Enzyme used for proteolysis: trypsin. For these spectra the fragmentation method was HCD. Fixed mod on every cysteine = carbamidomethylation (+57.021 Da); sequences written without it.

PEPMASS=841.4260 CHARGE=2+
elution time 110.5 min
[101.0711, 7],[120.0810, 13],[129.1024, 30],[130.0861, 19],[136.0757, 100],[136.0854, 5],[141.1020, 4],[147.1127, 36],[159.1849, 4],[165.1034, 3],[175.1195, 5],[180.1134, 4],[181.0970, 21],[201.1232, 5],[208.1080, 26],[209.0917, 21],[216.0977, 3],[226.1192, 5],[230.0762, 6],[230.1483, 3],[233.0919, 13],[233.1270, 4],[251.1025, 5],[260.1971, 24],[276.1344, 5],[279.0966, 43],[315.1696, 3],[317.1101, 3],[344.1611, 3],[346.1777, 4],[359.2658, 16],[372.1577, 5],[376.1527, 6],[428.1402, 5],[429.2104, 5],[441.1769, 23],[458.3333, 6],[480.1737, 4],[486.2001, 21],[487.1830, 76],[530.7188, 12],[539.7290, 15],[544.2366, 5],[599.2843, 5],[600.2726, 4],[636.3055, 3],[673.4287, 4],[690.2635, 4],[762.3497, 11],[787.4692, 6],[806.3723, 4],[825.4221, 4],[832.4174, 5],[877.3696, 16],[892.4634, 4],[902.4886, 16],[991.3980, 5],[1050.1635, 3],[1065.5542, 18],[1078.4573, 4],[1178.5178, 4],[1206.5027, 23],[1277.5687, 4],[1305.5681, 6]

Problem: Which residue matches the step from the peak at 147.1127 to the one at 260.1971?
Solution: The step is 113.0844; leucine or isoleucine (L/I) has residue mass 113.0841 and matches it.

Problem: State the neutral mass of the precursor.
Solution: (m/z − 1.00728) × 2 = 1680.837 Da.

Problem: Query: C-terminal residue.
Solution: Lysine (K).

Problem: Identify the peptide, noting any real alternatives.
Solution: QPYDLYDNSQVVLK
Confidence: very high, 99%

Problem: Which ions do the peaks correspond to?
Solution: 136.0757 imm. Y, 487.1830 b_4-NH3, 279.0966 int YD, 147.1127 y_1, 129.1024 y_1-H2O, 208.1080 b_2-H2O, 260.1971 y_2, 1206.5027 b_10-H2O, 486.2001 b_4-H2O, 209.0917 b_2-NH3, 130.0861 y_1-NH3, 1065.5542 y_9, 877.3696 b_7-H2O, 359.2658 y_3, 902.4886 y_8, 762.3497 b_6-H2O, 101.0711 a_1, 230.0762 int DN, 1305.5681 b_11-H2O, 376.1527 int PYD, 787.4692 y_7, 458.3333 y_4, 599.2843 b_5-H2O, 251.1025 int YD-CO, 226.1192 b_2, 372.1577 b_3-NH3, 429.2104 int NSQV, 832.4174 prec-H2O++, 600.2726 b_5-NH3, 1078.4573 b_9-H2O, 673.4287 y_6, 480.1737 int YDNS, 317.1101 int DNS, 216.0977 int SQ

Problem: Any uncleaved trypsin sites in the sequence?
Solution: It has none.

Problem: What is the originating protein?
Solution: Cytoplasmic tyrosine-protein kinase BMX (BMX, P51813), residues 611 to 624.

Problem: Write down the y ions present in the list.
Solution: y1, y2, y3, y4, y6, y7, y8 and y9.

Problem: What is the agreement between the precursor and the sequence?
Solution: theoretical_mz=841.4252; error=+0.9 ppm.